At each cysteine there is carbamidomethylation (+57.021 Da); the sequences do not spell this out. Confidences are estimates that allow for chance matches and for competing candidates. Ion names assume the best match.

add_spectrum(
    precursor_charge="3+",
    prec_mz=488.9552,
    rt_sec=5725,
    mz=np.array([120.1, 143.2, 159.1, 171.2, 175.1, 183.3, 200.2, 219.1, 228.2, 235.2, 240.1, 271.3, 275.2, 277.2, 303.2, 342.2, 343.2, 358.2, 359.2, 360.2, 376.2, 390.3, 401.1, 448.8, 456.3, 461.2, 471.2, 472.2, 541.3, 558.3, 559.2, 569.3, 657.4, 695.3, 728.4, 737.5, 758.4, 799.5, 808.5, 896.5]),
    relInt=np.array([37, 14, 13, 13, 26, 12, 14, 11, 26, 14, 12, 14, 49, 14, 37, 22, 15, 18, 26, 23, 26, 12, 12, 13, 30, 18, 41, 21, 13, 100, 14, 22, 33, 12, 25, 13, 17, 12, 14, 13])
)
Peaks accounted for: 175.1 (y1 +R) | 359.2 (y3 +AL) | 558.3 (y5 +AQ) | 657.4 (y6 +V) | 728.4 (y7 +A) | 799.5 (y8 +A) | 896.5 (y9 +P) | 448.8 (y9(2+)) | 228.2 (b2 +IN) | 456.3 (b4 +LD) | 569.3 (b5 +I) | 737.5 (b7 +PA) | 808.5 (b8 +A) | 342.2 (y3-17) | 200.2 (a2) | 541.3 (y5-17 or a5) | 559.2 (y5 13C)
Assignment: INLDIPAAVAQALR
Reliability: 50%
Not ruled out: INIDIPAAVAQALR [50%]
The sequence fits with Ile and with Leu.
Precursor neutral mass: 1463.844 Da

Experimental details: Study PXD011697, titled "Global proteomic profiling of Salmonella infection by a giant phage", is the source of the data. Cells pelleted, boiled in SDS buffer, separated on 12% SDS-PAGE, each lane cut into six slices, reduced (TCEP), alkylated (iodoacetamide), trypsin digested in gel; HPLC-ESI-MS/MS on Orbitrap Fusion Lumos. The proteins had been digested by trypsin. Instrument for these spectra: Orbitrap Fusion Lumos. MS2 resolution: low (0.5 m/z tolerance).